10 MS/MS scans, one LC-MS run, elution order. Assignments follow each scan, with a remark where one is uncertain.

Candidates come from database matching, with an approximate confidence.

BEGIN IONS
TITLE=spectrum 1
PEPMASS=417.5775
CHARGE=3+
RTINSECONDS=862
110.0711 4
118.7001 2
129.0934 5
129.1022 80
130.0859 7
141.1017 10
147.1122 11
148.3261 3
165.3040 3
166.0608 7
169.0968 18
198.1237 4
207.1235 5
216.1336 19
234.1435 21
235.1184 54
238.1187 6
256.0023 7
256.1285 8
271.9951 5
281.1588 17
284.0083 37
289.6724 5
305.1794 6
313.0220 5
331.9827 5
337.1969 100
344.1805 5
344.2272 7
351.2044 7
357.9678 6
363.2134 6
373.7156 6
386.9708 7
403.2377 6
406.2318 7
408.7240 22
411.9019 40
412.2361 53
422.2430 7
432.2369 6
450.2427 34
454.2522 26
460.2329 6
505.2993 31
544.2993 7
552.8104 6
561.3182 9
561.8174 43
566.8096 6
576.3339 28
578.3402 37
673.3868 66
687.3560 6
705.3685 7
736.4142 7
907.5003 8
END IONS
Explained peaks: 147.1122 is y1 +K; 234.1435 is y2 +S; 305.1794 is y3 +A; 505.2993 is y5 +SL; 576.3339 is y6 +A; 673.3868 is y7 +P; 337.1969 is y7²⁺; 907.5003 is y9 +PH; 454.2522 is y9²⁺; 561.8174 is y11²⁺ +SK; 216.1336 is b2 +KS; 344.2272 is b3 +K; 578.3402 is b5 +PH; 289.6724 is b5²⁺; 373.7156 is b7²⁺ +PA; 552.8104 is b11²⁺; 129.1022 is y1-H2O; 130.0859 is y1-NH3; 198.1237 is b2-H2O; 561.3182 is b5-NH3; 281.1588 is b5-NH3²⁺; 408.7240 is b8-NH3²⁺; 544.2993 is b11-NH3²⁺; 411.9019 is parent-NH3³⁺; 141.1017 is internal-PA-CO; 169.0968 is internal-PA; 207.1235 is internal-PH-CO; 235.1184 is internal-PH; 238.1187 is internal-PAS-H2O; 256.1285 is internal-PAS; 363.2134 is internal-KPH; 450.2427 is internal-SKPH; 110.0711 is immonium H; 412.2361 is parent-NH3³⁺+i
Assignment: KSKPHPASLASK, confident, 99%
PTMs: none
Formula: C55H95N17O16
Mass error: -2.9 ppm

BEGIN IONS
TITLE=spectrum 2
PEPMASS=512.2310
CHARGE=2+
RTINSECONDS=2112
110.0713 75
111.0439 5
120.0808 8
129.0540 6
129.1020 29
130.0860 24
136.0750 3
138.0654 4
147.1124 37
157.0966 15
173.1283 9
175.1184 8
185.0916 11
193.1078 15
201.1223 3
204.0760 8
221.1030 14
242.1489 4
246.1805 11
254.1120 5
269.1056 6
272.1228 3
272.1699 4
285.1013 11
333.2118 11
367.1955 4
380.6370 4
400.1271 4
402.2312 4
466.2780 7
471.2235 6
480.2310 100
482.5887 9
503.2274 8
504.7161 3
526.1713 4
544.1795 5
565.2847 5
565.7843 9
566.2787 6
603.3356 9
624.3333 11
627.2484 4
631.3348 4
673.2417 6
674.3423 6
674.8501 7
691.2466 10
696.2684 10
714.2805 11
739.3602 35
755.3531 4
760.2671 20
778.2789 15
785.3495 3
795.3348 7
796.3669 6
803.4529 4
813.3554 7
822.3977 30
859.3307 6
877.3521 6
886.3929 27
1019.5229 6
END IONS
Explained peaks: 147.1124 is y1 +K; 246.1805 is y2 +V; 333.2118 is y3 +S; 624.3333 is y6 +GSF; 739.3602 is y7 +D; 886.3929 is y8 +M[Oxidation]; 285.1013 is b2 +HM[Oxidation]; 400.1271 is b3 +D; 544.1795 is b5 +GS; 691.2466 is b6 +F; 778.2789 is b7 +S; 877.3521 is b8 +V; 129.1020 is y1-H2O; 130.0860 is y1-NH3; 822.3977 is y8-CH4SO; 221.1030 is b2-CH4SO; 526.1713 is b5-H2O; 627.2484 is b6-CH4SO; 673.2417 is b6-H2O; 714.2805 is b7-CH4SO; 760.2671 is b7-H2O; 380.6370 is b7-H2O²⁺; 813.3554 is b8-CH4SO; 859.3307 is b8-H2O; 480.2310 is parent-CH4SO²⁺; 503.2274 is parent-H2O²⁺; 110.0713 is immonium H; 120.0808 is immonium F
Assignment: HM[Oxidation]DGSFSVK, confident, 99%
PTMs: oxidation on M2
Formula: C43H66N12O15S
Mass error: -1.6 ppm

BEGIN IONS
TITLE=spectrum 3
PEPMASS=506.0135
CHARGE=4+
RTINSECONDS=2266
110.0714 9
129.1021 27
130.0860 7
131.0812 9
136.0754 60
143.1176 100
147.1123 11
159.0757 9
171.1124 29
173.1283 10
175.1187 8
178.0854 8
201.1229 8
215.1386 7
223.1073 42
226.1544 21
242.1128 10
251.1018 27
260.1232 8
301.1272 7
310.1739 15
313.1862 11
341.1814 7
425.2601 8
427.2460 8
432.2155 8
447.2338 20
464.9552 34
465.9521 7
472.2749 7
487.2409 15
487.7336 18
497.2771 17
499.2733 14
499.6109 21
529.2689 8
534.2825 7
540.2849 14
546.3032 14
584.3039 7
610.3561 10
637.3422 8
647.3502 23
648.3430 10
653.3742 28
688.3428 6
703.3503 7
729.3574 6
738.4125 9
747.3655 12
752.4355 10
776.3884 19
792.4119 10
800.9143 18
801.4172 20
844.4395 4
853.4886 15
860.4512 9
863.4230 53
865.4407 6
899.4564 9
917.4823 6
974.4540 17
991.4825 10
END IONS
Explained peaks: 147.1123 is y1 +K; 310.1739 is y2 +Y; 447.2338 is y3 +H; 546.3032 is y4 +V; 647.3502 is y5 +T; 776.3884 is y6 +E; 863.4230 is y7 +S; 432.2155 is y7²⁺; 991.4825 is y8 +Q; 688.3428 is y12²⁺; 800.9143 is y14²⁺ +PK; 534.2825 is y14³⁺; 844.4395 is y15²⁺ +S; 171.1124 is b2 +AV; 917.4823 is b9; 129.1021 is y1-H2O; 130.0860 is y1-NH3; 529.2689 is y4-NH3; 974.4540 is y8-NH3; 487.2409 is y8-H2O²⁺; 487.7336 is y8-NH3²⁺; 792.4119 is y14-NH3²⁺; 899.4564 is b9-H2O; 729.3574 is b14-H2O²⁺; 143.1176 is a2; 173.1283 is internal-SL-CO; 201.1229 is internal-SL; 223.1073 is internal-YS-CO; 226.1544 is internal-PK; 251.1018 is internal-YS; 301.1272 is internal-HY; 313.1862 is internal-SPK; 610.3561 is internal-PKSPSL; 110.0714 is immonium H; 136.0754 is immonium Y; 801.4172 is y14²⁺+i
Assignment: AVYSPKSPSLQSETVHYK, confident, 99%
PTMs: none
Formula: C91H141N23O29
Mass error: -0.8 ppm

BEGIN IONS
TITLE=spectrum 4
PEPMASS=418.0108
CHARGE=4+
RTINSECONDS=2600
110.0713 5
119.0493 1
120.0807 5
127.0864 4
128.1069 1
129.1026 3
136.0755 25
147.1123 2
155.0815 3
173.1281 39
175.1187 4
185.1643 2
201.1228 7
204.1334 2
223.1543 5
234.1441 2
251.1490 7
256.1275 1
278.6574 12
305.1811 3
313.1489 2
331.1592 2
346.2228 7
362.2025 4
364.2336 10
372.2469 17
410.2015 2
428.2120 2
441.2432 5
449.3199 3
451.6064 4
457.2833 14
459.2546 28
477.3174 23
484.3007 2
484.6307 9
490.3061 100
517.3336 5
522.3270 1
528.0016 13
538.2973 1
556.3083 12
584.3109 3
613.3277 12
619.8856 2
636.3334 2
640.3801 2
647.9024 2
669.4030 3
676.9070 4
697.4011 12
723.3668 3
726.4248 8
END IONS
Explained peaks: 175.1187 is y1 +R; 372.2469 is y6²⁺; 457.2833 is y11³⁺; 490.3061 is y12³⁺ +V; 528.0016 is y13³⁺ +L; 201.1228 is b2 +SL; 619.8856 is y10-NH3²⁺; 676.9070 is y11-NH3²⁺; 173.1281 is a2; 313.1489 is internal-KDS-H2O; 331.1592 is internal-KDS
Assignment: SLVNIRKDSLRLVR, probable, 90%
PTMs: none
Formula: C72H133N25O20
Mass error: -1.1 ppm

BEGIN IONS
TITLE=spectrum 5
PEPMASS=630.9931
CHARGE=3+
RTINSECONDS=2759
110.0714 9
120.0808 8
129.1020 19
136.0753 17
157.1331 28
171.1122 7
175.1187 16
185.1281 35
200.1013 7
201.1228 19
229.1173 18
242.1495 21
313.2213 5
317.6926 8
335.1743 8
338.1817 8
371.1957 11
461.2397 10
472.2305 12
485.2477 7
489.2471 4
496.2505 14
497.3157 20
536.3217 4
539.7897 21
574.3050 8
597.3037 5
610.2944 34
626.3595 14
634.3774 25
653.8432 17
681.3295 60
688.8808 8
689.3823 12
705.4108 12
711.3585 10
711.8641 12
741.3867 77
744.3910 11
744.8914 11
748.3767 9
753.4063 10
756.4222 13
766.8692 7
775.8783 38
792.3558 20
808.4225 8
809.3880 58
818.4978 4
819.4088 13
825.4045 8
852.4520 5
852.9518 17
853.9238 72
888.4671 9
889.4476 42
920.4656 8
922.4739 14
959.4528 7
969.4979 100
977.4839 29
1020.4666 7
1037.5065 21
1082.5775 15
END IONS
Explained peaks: 175.1187 is y1 +R; 338.1817 is y2 +Y; 496.2505 is y4 +SA; 610.2944 is y5 +N; 681.3295 is y6 +A; 809.3880 is y7 +Q; 922.4739 is y8 +I; 1037.5065 is y9 +D; 775.8783 is y14²⁺; 497.3157 is b5; 626.3595 is b6 +E; 741.3867 is b7 +D; 371.1957 is b7²⁺; 969.4979 is b9 +ID; 485.2477 is b9²⁺; 1082.5775 is b10 +I; 792.3558 is y7-NH3; 1020.4666 is y9-NH3; 766.8692 is y14-H2O²⁺; 597.3037 is b11-NH3²⁺; 157.1331 is internal-IA-CO; 185.1281 is internal-IA; 200.1013 is internal-QA; 201.1228 is internal-VE-CO; 229.1173 is internal-VE; 242.1495 is internal-IQ; 136.0753 is immonium Y
Assignment: RIAGVEDIDIQANSAYR, confident, 99%
PTMs: none
Formula: C80H131N25O28
Mass error: -1.1 ppm

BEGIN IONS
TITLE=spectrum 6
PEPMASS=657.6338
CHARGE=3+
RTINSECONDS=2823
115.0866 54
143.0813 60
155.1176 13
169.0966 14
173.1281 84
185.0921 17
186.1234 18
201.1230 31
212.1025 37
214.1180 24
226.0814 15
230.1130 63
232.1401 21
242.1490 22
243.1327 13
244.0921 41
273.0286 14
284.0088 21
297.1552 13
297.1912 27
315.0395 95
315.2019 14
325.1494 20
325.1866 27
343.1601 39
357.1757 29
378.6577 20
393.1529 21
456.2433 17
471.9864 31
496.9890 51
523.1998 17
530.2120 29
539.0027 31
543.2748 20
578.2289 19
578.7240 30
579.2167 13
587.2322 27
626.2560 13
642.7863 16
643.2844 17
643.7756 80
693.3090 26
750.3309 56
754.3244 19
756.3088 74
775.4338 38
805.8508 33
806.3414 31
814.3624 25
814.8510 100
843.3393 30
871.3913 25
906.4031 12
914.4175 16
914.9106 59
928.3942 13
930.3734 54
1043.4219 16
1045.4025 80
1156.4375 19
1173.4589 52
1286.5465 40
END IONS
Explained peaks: 232.1401 is y2 +GR; 1173.4589 is y10; 587.2322 is y10²⁺; 1286.5465 is y11 +L; 643.7756 is y11²⁺; 693.3090 is y12²⁺ +V; 750.3309 is y13²⁺ +N; 814.8510 is y14²⁺ +E; 871.3913 is y15²⁺ +I; 914.9106 is y16²⁺ +S; 143.0813 is b2 +AA; 230.1130 is b3 +S; 1156.4375 is y10-NH3; 578.2289 is y10-H2O²⁺; 578.7240 is y10-NH3²⁺; 805.8508 is y14-H2O²⁺; 806.3414 is y14-NH3²⁺; 906.4031 is y16-NH3²⁺; 212.1025 is b3-H2O; 325.1866 is b4-H2O; 115.0866 is a2; 173.1281 is internal-SI-CO; 185.0921 is internal-SP; 186.1234 is internal-NV-CO; 201.1230 is internal-SI; 214.1180 is internal-NV; 226.0814 is internal-EN-H2O; 243.1327 is internal-IE; 244.0921 is internal-EN; 325.1494 is internal-ENV-H2O; 343.1601 is internal-ENV; 357.1757 is internal-IEN; 456.2433 is internal-IENV
Assignment: AASIENVLQ[Deamidated]DSSPEHC[Carbamidomethyl]GR, probable, 90%
PTMs: deamidation on Q9 and carbamidomethylation on C16
Formula: C79H127N25O32S
Mass error: -0.2 ppm

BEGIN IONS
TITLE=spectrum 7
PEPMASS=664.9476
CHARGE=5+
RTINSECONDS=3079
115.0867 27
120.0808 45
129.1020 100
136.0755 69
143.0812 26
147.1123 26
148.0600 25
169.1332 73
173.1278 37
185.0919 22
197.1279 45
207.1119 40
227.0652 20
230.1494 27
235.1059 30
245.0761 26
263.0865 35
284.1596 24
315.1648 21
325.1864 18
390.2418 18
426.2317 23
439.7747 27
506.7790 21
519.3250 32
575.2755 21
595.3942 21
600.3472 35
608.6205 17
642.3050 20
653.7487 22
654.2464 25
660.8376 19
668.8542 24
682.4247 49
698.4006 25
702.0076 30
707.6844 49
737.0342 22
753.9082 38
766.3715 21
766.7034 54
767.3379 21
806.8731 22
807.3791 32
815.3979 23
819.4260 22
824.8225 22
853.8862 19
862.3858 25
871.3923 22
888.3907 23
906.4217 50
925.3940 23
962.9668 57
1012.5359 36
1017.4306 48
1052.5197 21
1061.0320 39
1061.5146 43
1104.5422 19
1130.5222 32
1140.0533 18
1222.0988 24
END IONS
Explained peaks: 147.1123 is y1 +K; 519.3250 is y4 +PFK; 807.3791 is y13²⁺; 871.3923 is y14²⁺ +Q; 1061.5146 is y18²⁺; 737.0342 is y19³⁺ +S; 1222.0988 is y21²⁺ +SF; 129.1020 is b2²⁺ +KK; 595.3942 is b6; 682.4247 is b7 +S; 390.2418 is b8²⁺ +P; 439.7747 is b9²⁺ +V; 600.3472 is b12²⁺ +SFS; 698.4006 is b14²⁺ +PV; 862.3858 is y14-H2O²⁺; 1052.5197 is y18-H2O²⁺; 284.1596 is internal-SPV; 426.2317 is internal-PGALS; 120.0808 is immonium F
Assignment: KKPGALSPVSFSPVLAQSLEHDEHSC[Carbamidomethyl]PFKK, probable, 90%
PTMs: carbamidomethylation on C26
Formula: C149H234N40O44S
Mass error: -0.2 ppm

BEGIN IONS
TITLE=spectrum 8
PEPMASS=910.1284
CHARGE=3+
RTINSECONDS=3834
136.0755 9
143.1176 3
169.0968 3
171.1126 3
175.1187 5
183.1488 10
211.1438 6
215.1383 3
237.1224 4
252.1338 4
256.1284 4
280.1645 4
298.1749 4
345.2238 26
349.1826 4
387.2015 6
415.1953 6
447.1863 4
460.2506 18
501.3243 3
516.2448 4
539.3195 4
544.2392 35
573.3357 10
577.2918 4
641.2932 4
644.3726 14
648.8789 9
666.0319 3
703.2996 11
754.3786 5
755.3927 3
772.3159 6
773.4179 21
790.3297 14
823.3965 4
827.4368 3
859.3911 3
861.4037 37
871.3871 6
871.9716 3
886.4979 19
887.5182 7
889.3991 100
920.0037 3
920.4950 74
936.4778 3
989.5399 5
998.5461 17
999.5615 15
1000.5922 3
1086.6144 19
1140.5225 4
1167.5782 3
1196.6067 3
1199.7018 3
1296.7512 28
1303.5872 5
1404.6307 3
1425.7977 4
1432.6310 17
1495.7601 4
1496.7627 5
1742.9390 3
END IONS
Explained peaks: 175.1187 is y1 +R; 345.2238 is y3 +GL; 460.2506 is y4 +N[Deamidated]; 573.3357 is y5 +L; 644.3726 is y6 +A; 773.4179 is y7 +E; 886.4979 is y8 +L; 1086.6144 is y10 +SL; 1199.7018 is y11 +I; 1296.7512 is y12 +P; 648.8789 is y12²⁺; 1425.7977 is y13 +E; 1742.9390 is y16 +PGY; 871.9716 is y16²⁺; 920.4950 is y17²⁺ +P; 387.2015 is b3 +RET; 703.2996 is b6 +NSD; 790.3297 is b7 +S; 889.3991 is b8 +V; 1140.5225 is b11 +PPG; 1303.5872 is b12 +Y; 1432.6310 is b13 +E; 772.3159 is b7-H2O; 871.3871 is b8-H2O; 861.4037 is a8; 1404.6307 is a13; 143.1176 is internal-GL-CO; 171.1126 is internal-GL; 183.1488 is internal-PI-CO; 211.1438 is internal-PI; 252.1338 is internal-PPG; 280.1645 is internal-PIS-H2O; 298.1749 is internal-PIS; 415.1953 is internal-PPGY; 447.1863 is internal-PGYE; 544.2392 is internal-PPGYE; 641.2932 is internal-PPGYEP; 136.0755 is immonium Y
Assignment: RETNSDSVPPGYEPISLLEALN[Deamidated]GLR, confident, 99%
PTMs: deamidation on N22
Formula: C118H190N32O42
Mass error: -3.0 ppm

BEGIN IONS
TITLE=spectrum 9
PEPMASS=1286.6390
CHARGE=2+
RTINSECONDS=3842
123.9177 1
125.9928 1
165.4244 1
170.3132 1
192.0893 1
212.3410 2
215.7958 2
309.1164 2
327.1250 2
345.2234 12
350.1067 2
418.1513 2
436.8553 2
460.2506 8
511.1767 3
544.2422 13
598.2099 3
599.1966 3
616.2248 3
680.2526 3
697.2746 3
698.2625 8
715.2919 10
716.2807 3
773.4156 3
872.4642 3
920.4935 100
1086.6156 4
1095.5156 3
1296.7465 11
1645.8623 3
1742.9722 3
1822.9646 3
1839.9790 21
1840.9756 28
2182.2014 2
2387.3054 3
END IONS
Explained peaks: 345.2234 is y3 +GLR; 460.2506 is y4 +N[Deamidated]; 773.4156 is y7 +EAL; 1086.6156 is y10 +SLL; 1296.7465 is y12 +PI; 1645.8623 is y15 +GYE; 1839.9790 is y17 +PP; 920.4935 is y17²⁺; 1822.9646 is y17-NH3; 327.1250 is b3-H2O; 616.2248 is b6-H2O; 715.2919 is b7-H2O; 544.2422 is internal-PPGYE; 1840.9756 is y17+i
Assignment: ETNSDSVPPGYEPISLLEALN[Deamidated]GLR, probable, 90%
PTMs: deamidation on N21
Formula: C112H178N28O41
Mass error: -2.7 ppm

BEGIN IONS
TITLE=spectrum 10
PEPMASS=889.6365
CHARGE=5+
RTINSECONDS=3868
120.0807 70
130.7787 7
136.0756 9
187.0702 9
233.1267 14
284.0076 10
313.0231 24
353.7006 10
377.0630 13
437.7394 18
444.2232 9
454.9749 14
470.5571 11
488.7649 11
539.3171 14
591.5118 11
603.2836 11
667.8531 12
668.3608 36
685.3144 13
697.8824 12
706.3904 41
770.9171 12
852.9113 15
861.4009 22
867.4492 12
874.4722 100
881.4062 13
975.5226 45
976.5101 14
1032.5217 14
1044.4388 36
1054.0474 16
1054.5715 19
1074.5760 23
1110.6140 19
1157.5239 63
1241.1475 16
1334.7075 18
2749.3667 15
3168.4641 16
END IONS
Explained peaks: 706.3904 is y6; 353.7006 is y6²⁺; 874.4722 is y8 +PA; 437.7394 is y8²⁺; 975.5226 is y9 +T; 1074.5760 is y10 +V; 1334.7075 is y12 +PY; 667.8531 is y12²⁺; 1054.0474 is y19²⁺; 1110.6140 is y20²⁺ +L; 1241.1475 is y22²⁺ +NF; 1044.4388 is b9; 1157.5239 is b10 +L; 187.0702 is internal-EG; 120.0807 is immonium F; 136.0756 is immonium Y
Assignment: FDTPHPEGYLFGENMDLNFLGSRPVQ[Deamidated]FPYVTPAPHEPVK, possible, 60% / FDTPHPEGYLFGENMDLNFLGSRPVQFPYVTPAPHEPVK at M+1, unlikely, 30% / something else, unlikely, 10%
The 1 Da shift has two readings: isotope or deamidation.

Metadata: The sample analysed here came from Homo sapiens. Protein cleavage by trypsin. Precursors were fragmented using HCD.